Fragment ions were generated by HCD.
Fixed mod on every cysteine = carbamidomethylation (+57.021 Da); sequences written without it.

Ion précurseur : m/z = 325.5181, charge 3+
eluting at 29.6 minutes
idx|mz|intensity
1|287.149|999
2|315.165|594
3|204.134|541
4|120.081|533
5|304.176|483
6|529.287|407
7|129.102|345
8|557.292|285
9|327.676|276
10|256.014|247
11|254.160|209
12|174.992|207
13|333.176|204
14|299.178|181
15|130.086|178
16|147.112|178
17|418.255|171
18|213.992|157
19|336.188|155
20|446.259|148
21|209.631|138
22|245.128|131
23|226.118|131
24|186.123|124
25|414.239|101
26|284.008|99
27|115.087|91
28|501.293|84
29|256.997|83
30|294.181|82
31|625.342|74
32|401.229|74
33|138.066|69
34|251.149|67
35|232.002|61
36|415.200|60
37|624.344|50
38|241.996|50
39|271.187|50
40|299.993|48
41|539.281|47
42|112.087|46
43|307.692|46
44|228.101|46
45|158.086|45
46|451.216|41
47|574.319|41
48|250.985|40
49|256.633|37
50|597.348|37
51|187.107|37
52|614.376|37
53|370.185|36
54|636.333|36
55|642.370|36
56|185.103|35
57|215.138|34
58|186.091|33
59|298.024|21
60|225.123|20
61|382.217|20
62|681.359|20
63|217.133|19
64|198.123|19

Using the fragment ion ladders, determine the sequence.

With m/z 325.5181 and charge 3+, the precursor has a neutral mass of 973.532 Da.

y series (read from the C-terminus; start 19.018, water plus a proton):
y1 147.112: +128.094 = K
y2 204.134: +57.022 = G
y3 333.176: +129.042 = E
y4 446.259: +113.083 = L/I
y5 574.319: +128.060 = Q
Last y ion to MH+: 400.22 = an unassigned stretch

Starting from a proton (1.007), the b series reads from the N-terminus:
b2 304.176: +303.169 = a gap that may be F + R (this step gives no order)
b3 401.229: +97.053 = P
b4 529.287: +128.058 = Q
b5 642.370: +113.083 = L/I
MH+ - H2O - last b ion: 314.16 = a gap that may be K + W (this step gives no order)

That gives [gap 303.169]PQLEGK; these steps do not settle the rest. L stands for leucine or isoleucine, which have the same mass.

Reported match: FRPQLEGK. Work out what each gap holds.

FR accounts for the 303.169 gap (calc. 303.170).
Peptide mass: 973.535 Da (calculated).

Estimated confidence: very strong, 99%
Assignments: 112.087 -> immonium R-NH3, 120.081 -> immonium F, 129.102 -> y1-H2O, 130.086 -> y1-NH3, 147.112 -> y1, 158.086 -> y3-H2O 2+, 186.123 -> y2-H2O, 187.107 -> y2-NH3, 198.123 -> int. PQ-CO, 204.134 -> y2, 226.118 -> int. PQ, 254.160 -> int. RP, 256.633 -> b4-NH3 2+, 287.149 -> b2-NH3, 304.176 -> b2, 315.165 -> y3-H2O, 327.676 -> y6-NH3 2+, 333.176 -> y3, 336.188 -> y6 2+, 382.217 -> int. RPQ, 401.229 -> b3, 414.239 -> y7 2+, 446.259 -> y4, 501.293 -> a4, 529.287 -> b4, 557.292 -> y5-NH3, 574.319 -> y5, 614.376 -> a5, 625.342 -> b5-NH3, 642.370 -> b5